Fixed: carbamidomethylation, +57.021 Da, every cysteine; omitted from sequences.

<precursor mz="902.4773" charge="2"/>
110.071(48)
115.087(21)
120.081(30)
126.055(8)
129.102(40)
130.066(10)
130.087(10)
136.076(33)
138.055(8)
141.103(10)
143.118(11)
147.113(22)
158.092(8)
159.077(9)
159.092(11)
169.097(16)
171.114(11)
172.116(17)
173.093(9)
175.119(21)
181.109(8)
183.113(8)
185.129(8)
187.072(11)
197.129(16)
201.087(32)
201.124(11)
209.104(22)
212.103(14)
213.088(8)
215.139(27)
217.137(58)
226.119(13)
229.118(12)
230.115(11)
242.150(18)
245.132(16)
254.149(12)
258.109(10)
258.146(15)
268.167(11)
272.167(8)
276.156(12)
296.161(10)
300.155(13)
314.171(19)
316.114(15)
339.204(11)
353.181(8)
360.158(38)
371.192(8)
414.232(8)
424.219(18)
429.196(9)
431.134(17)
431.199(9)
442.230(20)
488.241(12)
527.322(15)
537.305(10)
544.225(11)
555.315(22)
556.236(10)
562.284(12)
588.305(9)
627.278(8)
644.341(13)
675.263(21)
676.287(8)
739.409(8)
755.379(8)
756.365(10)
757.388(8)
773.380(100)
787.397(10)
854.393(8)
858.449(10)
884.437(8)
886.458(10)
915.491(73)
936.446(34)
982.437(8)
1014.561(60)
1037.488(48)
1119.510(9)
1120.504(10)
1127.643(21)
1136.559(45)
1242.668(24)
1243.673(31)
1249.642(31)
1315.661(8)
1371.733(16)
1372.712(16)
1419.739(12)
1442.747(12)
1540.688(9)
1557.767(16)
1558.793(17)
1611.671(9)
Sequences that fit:
#1 EALAGLLVTYPNSQEAK (highly likely, 95%)
Molecular formula: C80H130N20O27
Calculated mass: 1802.9414 Da
Intensity explained: 37%
Bond coverage: 11 of 16
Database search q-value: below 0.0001
Protein's organism: Oryctolagus cuniculus
Order not fixed by the main ion series: E1-A2, P11-N12, S13-A16
Fragment annotation:
* 129.102 = y_1-H2O
* 130.087 = y_1-NH3
* 136.076 = Imm-Y
* 147.113 = y_1
* 173.093 = a_2
* 201.087 = b_2
* 201.124 = y_2-NH3
* 242.150 = internal LAG
* 296.161 = b_3-H2O
* 314.171 = b_3
* 414.232 = a_5
* 424.219 = b_5-H2O
* 442.230 = b_5
* 527.322 = a_6
* 537.305 = b_6-H2O
* 555.315 = b_6
* 556.236 = internal PNSQE
* 562.284 = y_5
* 627.278 = internal PNSQEA
* 773.380 = y_7
* 936.446 = y_8
* 1037.488 = y_9
* 1136.559 = y_10
* 1242.668 = b_12
* 1243.673 = b_12 isotope
* 1249.642 = y_11
* 1419.739 = y_13

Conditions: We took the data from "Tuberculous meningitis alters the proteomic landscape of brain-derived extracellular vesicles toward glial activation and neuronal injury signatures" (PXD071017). Species: Oryctolagus cuniculus. Proteins were cut into peptides with trypsin. The mass spectrometer used for acquisition was Orbitrap Exploris 240.